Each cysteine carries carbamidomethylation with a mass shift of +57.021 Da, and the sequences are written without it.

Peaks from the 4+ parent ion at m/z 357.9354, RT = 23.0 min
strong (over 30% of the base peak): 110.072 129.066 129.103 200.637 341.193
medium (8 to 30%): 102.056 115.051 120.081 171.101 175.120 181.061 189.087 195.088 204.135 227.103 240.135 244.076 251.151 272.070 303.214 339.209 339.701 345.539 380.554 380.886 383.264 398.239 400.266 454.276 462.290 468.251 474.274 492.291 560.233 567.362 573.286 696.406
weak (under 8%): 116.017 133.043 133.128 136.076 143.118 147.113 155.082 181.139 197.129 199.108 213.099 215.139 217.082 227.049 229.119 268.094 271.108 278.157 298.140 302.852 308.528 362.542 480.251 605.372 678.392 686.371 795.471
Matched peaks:
* 102.056 = a1
* 110.072 = imm. H
* 129.103 = y1-H2O
* 133.043 = imm. C(cam)
* 147.113 = y1
* 171.101 = y3++
* 204.135 = y2
* 272.070 = b2-H2O
* 308.528 = y8+++
* 339.701 = y6-H2O++
* 341.193 = y3
* 380.554 = y10+++
* 380.886 = y10+++ isotope
* 398.239 = y7++
* 454.276 = y4
* 462.290 = y8++
* 567.362 = y5
* 678.392 = y6-H2O
* 696.406 = y6
* 795.471 = y7
Candidate: ECSEKVELIHGK
Est. probability: 0.99
Other candidates: -
Error: +3.2 ppm
Bonds covered: 9 of 11
Source protein: Cytoskeleton-associated protein 5 (CKAP5, Q14008)
Residues: 492-503
Species: Homo sapiens
Measured neutral mass: 1427.712 Da

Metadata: The material is from Homo sapiens. Sample details: extract: whole proteome; method: triplex SILAC (light/medium/heavy), basic reversed-phase fractionation, Q Exactive; silac mix: light DMSO, medium lenalidomide 1 uM, heavy lenalidomide 10 uM; fraction: 11. The peptides come from proteins digested with trypsin. Spectra were acquired by HCD fragmentation.